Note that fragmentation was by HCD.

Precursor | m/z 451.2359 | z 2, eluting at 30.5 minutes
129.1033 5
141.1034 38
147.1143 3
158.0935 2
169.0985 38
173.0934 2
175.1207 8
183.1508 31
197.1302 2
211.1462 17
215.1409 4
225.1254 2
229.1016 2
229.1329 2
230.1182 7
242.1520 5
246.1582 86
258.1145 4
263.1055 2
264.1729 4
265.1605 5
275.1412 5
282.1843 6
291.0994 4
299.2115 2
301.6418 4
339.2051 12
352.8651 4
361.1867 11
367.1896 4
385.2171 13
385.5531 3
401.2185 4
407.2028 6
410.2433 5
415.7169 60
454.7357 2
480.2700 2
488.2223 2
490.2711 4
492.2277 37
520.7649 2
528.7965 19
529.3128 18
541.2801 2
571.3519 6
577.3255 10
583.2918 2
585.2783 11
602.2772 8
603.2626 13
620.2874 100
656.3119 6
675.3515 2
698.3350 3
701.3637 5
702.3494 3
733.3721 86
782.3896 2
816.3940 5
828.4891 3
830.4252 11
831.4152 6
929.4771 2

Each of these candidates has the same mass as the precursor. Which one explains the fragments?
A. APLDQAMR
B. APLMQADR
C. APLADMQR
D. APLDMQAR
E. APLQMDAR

(E)
Matching b and y ions: 8 for A, 10 for B, 8 for C, 10 for D and 14 for E.

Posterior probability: 0.99
Ions assigned:
  141.1034 a2
  158.0935 y1-NH3
  169.0985 b2
  175.1207 y1
  183.1508 int. PL-CO
  211.1462 int. PL
  229.1329 y2-NH3
  242.1520 int. LQ
  246.1582 y2
  264.1729 b3-H2O
  282.1843 b3
  301.6418 y5-H2O++
  339.2051 int. PLQ
  361.1867 y3
  367.1896 y6++
  407.2028 y7-NH3++
  410.2433 b4
  415.7169 y7++
  488.2223 int. LQMD
  492.2277 y4
  541.2801 b5
  585.2783 int. PLQMD
  602.2772 y5-H2O
  603.2626 y5-NH3
  620.2874 y5
  656.3119 b6
  733.3721 y6
  830.4252 y7